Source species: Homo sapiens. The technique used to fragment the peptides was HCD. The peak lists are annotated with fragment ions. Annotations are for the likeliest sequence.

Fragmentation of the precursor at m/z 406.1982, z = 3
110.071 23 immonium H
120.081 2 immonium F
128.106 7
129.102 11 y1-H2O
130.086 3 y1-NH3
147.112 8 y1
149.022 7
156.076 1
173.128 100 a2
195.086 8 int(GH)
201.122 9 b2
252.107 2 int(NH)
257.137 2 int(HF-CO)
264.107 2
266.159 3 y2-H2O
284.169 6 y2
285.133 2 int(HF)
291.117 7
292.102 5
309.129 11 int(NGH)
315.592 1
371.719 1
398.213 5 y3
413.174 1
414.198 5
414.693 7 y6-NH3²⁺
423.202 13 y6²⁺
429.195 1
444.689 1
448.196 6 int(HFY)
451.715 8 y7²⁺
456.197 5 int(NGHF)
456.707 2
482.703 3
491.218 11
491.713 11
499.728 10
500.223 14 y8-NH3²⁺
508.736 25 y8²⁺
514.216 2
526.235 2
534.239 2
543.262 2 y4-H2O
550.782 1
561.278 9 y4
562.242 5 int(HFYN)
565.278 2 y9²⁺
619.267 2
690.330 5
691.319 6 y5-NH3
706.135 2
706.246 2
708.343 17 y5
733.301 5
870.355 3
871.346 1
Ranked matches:
  SINGHFYNHK (firm)
Elemental formula: C55H77N17O15 | Mass error: -4.7 ppm | Share of listed intensity explained: 75% | Precursor neutral mass: 1215.573 Da